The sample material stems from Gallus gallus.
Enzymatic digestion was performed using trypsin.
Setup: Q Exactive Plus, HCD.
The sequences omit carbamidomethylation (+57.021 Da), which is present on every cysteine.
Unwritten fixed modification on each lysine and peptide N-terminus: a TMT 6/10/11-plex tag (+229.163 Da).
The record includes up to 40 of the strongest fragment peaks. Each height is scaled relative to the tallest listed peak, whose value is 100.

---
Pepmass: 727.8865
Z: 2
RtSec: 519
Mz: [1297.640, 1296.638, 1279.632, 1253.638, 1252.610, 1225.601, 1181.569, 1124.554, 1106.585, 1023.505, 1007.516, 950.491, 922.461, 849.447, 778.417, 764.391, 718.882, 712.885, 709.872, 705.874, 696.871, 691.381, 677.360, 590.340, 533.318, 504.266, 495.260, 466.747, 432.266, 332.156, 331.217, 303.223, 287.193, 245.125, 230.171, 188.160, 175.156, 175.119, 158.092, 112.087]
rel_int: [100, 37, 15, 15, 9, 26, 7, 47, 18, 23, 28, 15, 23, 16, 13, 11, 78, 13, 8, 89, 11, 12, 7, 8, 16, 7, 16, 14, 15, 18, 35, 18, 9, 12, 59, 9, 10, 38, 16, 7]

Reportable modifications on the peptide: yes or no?
None.

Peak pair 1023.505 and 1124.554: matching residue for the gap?
Gap of 101.049 observed, consistent with residue mass 101.048 for threonine (T).

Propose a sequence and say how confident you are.
TTTGTSATGVSSR, probability 99%

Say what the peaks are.
112.087 imm(R-NH3), 158.092 y1-NH3, 175.119 y1, 230.171 cleaved tag, 245.125 y2-NH3, 303.223 a1, 331.217 b1, 332.156 y3-NH3, 432.266 b2, 533.318 b3, 590.340 b4, 677.360 y7, 691.381 b5, 718.882 prec-H2O^2+, 764.391 y8, 778.417 b6, 849.447 b7, 922.461 y10, 950.491 b8, 1007.516 b9, 1023.505 y11, 1106.585 b10, 1124.554 y12

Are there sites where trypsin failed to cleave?
No missed cleavages.

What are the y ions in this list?
y1, y7, y8, y10, y11 and y12.

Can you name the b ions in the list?
b1, b2, b3, b4, b5, b6, b7, b8, b9 and b10.